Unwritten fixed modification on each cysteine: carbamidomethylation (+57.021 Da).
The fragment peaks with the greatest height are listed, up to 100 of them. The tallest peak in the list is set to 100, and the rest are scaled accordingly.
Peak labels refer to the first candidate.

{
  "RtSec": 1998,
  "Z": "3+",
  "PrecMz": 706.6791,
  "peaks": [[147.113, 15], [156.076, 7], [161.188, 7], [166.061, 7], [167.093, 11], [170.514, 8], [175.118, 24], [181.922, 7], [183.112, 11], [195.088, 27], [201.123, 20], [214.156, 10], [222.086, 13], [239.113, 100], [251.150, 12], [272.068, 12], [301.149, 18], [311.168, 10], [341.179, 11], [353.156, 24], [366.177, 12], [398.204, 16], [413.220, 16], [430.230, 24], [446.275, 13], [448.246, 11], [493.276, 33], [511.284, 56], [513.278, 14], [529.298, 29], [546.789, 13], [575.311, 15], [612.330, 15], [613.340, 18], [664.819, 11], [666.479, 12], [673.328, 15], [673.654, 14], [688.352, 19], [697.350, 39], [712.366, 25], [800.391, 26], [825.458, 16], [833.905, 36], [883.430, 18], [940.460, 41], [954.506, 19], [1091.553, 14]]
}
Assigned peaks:
| m/z | ion |
|---|---|
| 175.12 | y1 +R |
| 446.28 | y4 +SAL |
| 575.31 | y5 +E |
| 712.37 | y6 +H |
| 825.46 | y7 +I |
| 954.51 | y8 +E |
| 1091.55 | y9 +H |
| 833.91 | y15^2 |
| 883.43 | y16^2 +V |
| 940.46 | y17^2 +N |
| 239.11 | b2 +TH |
| 353.16 | b3 +N |
| 366.18 | internal VHE |
Top candidate: THNVCASASVHEIHESALR
Certainty: 99%
Molecular formula: C87H140N30O30S; Calculated monoisotopic mass: 2117.0072 Da; Matched intensity: 38%; Bond coverage: 10 of 18; Species: Mus musculus

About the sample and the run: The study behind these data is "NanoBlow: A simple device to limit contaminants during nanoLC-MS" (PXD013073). The analysed material came from Mus musculus. Conditions of this sample: material: brain tryptic digest; dose: 100 ng peptide injected. Protein digestion was performed with trypsin. Mass spectrometer Q Exactive, fragmentation HCD.